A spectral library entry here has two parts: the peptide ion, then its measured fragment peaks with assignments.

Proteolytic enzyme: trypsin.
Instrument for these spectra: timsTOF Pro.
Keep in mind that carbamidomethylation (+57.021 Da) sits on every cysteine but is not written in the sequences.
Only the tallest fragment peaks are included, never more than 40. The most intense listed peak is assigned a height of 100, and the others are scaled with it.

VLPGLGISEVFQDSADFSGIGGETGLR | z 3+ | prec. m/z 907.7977
m/z:345.224; abundance:5; annotation:y3
m/z:391.159; abundance:5; annotation:int FQD
m/z:438.270; abundance:9; annotation:int PGLGI
m/z:446.270; abundance:7; annotation:y4
m/z:480.316; abundance:6; annotation:b5
m/z:517.186; abundance:5
m/z:537.336; abundance:6; annotation:b6
m/z:607.234; abundance:5
m/z:608.219; abundance:6
m/z:632.335; abundance:20; annotation:y6
m/z:650.423; abundance:19; annotation:b7
m/z:654.347; abundance:9
m/z:664.256; abundance:14
m/z:689.356; abundance:100; annotation:y7
m/z:753.411; abundance:16
m/z:763.327; abundance:5
m/z:802.440; abundance:15; annotation:y8
m/z:805.383; abundance:11
m/z:859.461; abundance:44; annotation:y9
m/z:866.496; abundance:8; annotation:b9
m/z:900.489; abundance:7
m/z:904.451; abundance:11
m/z:946.495; abundance:38; annotation:y10
m/z:961.495; abundance:6
m/z:965.565; abundance:20; annotation:b10
m/z:990.531; abundance:4
m/z:1017.533; abundance:4
m/z:1028.537; abundance:5
m/z:1093.559; abundance:13; annotation:y11
m/z:1094.576; abundance:6
m/z:1143.568; abundance:8
m/z:1171.583; abundance:4
m/z:1208.588; abundance:18; annotation:y12
m/z:1212.583; abundance:4
m/z:1279.625; abundance:9; annotation:y13
m/z:1650.778; abundance:5
m/z:2256.779; abundance:5
m/z:2491.216; abundance:11; annotation:y25-18
m/z:2493.208; abundance:7
m/z:2509.211; abundance:18; annotation:y25
Certainty: 99%

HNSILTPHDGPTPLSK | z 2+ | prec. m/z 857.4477
m/z:252.108; abundance:2; annotation:b2
m/z:444.280; abundance:5; annotation:y4
m/z:452.216; abundance:2
m/z:565.310; abundance:4; annotation:b5
m/z:648.343; abundance:5; annotation:b6-18
m/z:666.356; abundance:4; annotation:b6
m/z:699.400; abundance:7; annotation:y7
m/z:740.884; abundance:3; annotation:b14(2+)
m/z:764.838; abundance:4
m/z:777.394; abundance:1
m/z:785.394; abundance:4
m/z:819.383; abundance:2
m/z:847.896; abundance:2
m/z:901.468; abundance:1
m/z:951.482; abundance:1; annotation:y9
m/z:1015.491; abundance:4; annotation:b9
m/z:1048.539; abundance:9; annotation:y10
m/z:1131.580; abundance:1; annotation:y11-18
m/z:1132.568; abundance:1; annotation:y11-17
m/z:1149.586; abundance:3; annotation:y11
m/z:1262.670; abundance:2; annotation:y12
m/z:1575.823; abundance:2
m/z:1654.787; abundance:3
m/z:1669.863; abundance:2
m/z:1695.868; abundance:10
m/z:1713.888; abundance:100; annotation:prec
m/z:1714.767; abundance:4
Certainty: 99%